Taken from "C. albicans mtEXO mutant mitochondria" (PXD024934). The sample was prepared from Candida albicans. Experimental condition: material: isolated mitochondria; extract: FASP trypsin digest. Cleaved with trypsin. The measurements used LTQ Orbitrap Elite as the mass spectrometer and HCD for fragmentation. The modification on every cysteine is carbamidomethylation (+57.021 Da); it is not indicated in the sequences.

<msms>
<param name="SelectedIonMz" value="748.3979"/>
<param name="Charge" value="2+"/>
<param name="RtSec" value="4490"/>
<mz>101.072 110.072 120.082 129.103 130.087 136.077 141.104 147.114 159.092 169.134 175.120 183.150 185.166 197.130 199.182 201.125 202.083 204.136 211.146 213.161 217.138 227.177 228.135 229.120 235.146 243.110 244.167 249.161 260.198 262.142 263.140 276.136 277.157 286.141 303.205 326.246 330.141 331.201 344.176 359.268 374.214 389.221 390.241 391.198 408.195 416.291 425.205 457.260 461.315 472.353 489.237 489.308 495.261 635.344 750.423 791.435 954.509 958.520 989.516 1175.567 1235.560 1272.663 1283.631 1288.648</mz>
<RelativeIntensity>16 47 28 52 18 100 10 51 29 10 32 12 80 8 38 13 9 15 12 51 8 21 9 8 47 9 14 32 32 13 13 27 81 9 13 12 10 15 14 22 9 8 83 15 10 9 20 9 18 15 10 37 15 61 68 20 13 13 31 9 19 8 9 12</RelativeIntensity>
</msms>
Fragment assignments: 147.114 is y1, 262.142 is y2, 425.205 is y3, 635.344 is y5, 791.435 is y7, 1283.631 is y11, 213.161 is b2, 129.103 is y1-H2O, 130.087 is y1-NH3, 185.166 is a2, 330.141 is SNQ internal, 489.237 is PIYD internal, 101.072 is imm(Q), 136.077 is imm(Y)
Likeliest peptide: VLSNQYGVPIYDK
Estimated confidence: almost certain, 99%
PTMs: none; Theoretical neutral mass: 1494.7718 Da; Error: +6.3 ppm; Neutral mass: 1494.781 Da; Residues the ladder does not order: V1-L2, S3-Y6, G7-V8, P9-I10